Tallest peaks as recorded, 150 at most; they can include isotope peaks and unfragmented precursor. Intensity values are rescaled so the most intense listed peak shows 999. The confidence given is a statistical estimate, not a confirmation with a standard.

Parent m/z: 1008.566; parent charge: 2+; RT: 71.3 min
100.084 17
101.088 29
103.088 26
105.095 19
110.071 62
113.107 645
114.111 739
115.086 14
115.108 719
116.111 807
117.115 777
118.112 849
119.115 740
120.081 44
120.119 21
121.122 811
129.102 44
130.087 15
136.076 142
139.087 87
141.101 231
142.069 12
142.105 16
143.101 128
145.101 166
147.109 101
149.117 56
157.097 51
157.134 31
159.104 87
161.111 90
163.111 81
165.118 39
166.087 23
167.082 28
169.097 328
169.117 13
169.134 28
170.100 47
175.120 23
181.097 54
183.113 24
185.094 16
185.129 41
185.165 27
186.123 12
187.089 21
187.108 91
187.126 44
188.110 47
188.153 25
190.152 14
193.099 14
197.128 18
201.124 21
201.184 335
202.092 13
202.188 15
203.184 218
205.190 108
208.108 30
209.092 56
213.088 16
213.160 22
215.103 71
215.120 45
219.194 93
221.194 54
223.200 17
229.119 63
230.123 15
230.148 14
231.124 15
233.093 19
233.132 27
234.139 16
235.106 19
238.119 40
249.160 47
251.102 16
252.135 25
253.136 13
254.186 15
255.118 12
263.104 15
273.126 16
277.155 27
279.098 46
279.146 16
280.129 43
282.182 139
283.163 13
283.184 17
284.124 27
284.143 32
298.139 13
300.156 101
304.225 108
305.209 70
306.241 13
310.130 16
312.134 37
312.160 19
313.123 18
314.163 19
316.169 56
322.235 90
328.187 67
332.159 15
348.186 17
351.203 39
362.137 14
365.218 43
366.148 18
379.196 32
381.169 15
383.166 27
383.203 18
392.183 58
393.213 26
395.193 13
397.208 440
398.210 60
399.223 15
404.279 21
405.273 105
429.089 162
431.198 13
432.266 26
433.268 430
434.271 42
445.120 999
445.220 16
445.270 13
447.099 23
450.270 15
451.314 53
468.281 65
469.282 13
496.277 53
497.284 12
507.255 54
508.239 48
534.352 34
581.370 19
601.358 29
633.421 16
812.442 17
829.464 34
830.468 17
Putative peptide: (itraq8)-QPALDVLYDVM(ox)K(itraq8)
Conf.: fairly high
Alternatives: none
PTMs: an iTRAQ 8-plex tag on the N-terminus, oxidation on M11 and an iTRAQ 8-plex tag on K12
Calculated monoisotopic mass: 2015.1223 Da
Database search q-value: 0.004
Protein match: Eukaryotic translation initiation factor 3 subunit A (Eif3a, Q1JU68)
Location: 25-36
Neutral mass: 2015.117 Da
Stretches of unproven order: P2-A3, L4-D5, V6-Y8, D9-M11
Fragment matches: [(118.112, "tag reporter"), (121.122, "tag reporter"), (116.111, "tag reporter"), (117.115, "tag reporter"), (119.115, "tag reporter"), (114.111, "tag reporter"), (115.108, "tag reporter"), (113.107, "tag reporter"), (433.268, "b(1)"), (136.076, "immonium Y"), (405.273, "a(1)"), (305.209, "intact tag"), (451.314, "y(1)"), (434.271, "b(1) M+1"), (829.464, "b(5)"), (534.352, "y(2)-CH4SO"), (601.358, "b(3)"), (120.119, "tag reporter"), (812.442, "y(4)"), (830.468, "b(5) M+1"), (633.421, "y(3)-CH4SO")]

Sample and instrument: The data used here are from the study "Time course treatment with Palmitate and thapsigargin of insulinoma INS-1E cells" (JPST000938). Sampled organism(s): Rattus rattus. Experimental condition: material: INS-1E insulinoma cells; strain: INS-1E. The protein sample was treated with trypsin for digestion. Run on LTQ Orbitrap Velos, fragmented with HCD.